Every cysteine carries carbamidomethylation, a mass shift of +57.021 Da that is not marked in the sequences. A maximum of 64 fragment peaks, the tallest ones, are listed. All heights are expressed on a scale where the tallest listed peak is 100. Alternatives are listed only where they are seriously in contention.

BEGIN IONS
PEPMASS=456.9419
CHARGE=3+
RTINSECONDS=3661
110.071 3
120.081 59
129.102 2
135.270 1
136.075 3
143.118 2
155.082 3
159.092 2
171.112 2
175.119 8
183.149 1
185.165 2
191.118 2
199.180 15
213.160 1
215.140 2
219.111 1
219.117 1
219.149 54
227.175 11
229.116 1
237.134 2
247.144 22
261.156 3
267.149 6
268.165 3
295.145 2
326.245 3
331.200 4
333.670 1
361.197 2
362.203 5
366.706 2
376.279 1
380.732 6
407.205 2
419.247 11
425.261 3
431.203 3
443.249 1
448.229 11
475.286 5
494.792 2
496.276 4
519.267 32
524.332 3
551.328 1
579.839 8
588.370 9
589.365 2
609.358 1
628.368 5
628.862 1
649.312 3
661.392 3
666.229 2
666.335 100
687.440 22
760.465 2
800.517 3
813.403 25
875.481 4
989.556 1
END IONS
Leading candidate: LPGLIDVHVHLR - probable
PTMs: none
Formula: C63H105N19O15
Calculated mass: 1367.8038 Da
Precursor error: +0.1 ppm
Intensity explained: 13%
Bonds covered: 10 of 11
Observed mass: 1367.804 Da
Peak labels:
110.071 → imm. H
175.119 → y1
183.149 → a2
268.165 → b3
331.200 → y5++
380.732 → y6++
419.247 → y11+++
425.261 → y3
494.792 → y8++
524.332 → y4
551.328 → y9++
579.839 → y10++
609.358 → b6
628.368 → y11++
661.392 → y5
760.465 → y6
875.481 → y7

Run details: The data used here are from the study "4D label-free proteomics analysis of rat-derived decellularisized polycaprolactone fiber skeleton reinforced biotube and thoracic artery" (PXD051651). The sample under study is from Rattus norvegicus. Protease used: trypsin. The peptide ions were fragmented by HCD; the mass spectrometer was Orbitrap Fusion.